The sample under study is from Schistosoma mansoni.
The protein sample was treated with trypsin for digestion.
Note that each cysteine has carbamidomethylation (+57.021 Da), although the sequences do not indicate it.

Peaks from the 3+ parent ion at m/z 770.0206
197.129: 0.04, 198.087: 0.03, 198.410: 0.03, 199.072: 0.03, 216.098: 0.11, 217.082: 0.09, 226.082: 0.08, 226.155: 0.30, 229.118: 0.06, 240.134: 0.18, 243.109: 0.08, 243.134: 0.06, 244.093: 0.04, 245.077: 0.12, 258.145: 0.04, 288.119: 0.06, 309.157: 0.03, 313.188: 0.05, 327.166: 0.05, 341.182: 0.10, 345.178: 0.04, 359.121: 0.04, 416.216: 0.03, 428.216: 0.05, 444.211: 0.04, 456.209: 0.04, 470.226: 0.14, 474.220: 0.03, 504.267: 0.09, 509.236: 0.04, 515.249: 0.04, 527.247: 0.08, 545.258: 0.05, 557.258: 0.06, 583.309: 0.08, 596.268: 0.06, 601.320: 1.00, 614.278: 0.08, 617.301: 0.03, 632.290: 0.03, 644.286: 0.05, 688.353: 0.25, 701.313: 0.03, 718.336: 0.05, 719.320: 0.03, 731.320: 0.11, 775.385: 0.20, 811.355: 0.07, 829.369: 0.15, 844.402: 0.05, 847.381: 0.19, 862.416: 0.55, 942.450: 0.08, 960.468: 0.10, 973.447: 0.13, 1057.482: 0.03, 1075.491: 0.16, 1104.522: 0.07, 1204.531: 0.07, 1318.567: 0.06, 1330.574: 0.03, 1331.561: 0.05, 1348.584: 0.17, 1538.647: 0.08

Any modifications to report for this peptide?
Yes. Modification list: deamidation on N19.

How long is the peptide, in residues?
Residues: 21.

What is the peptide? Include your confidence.
- EKSEASSQIDENQSSSPKN[+0.9840]EL, probability 98%

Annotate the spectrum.
ion	m/z
y4	504.27
y5	601.32
y6	688.35
y7	775.39
y8	862.42
y10	1104.52
y12	1348.58
b2	258.15
b3	345.18
b4	474.22
b5	545.26
b6	632.29
b7	719.32
b8	847.38
b9	960.47
b10	1075.49
b11	1204.53
b12	1318.57
y2-H2O	243.13
y5-H2O	583.31
y8-H2O	844.40
y9-NH3	973.45
y12-H2O	1330.57
y12-NH3	1331.56
b2-H2O	240.13
b3-H2O	327.17
b4-H2O	456.21
b5-H2O	527.25
b6-H2O	614.28
b7-H2O	701.31
b8-H2O	829.37
b9-H2O	942.45
b10-H2O	1057.48
internal SQ-H2O	198.09
internal SE-H2O	199.07
internal SQ	216.10
internal SE	217.08
internal EN-H2O	226.08
internal PK	226.16
internal ID	229.12
internal NQ	243.11
internal EN	244.09
internal DE	245.08
internal SEA	288.12
internal SPK	313.19
internal PKN[+0.9840]	341.18
internal DEN	359.12
internal KSEA	416.22
internal SPKN[+0.9840]	428.22
internal SQID	444.21
internal PKN[+0.9840]E	470.23

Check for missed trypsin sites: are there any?
2 left uncut: after K2 and K18.

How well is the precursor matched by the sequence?
The error is +2.1 ppm, given a calculated m/z of 770.0189.

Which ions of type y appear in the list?
y4, y5, y6, y7, y8, y10 and y12.

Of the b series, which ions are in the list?
b2, b3, b4, b5, b6, b7, b8, b9, b10, b11 and b12.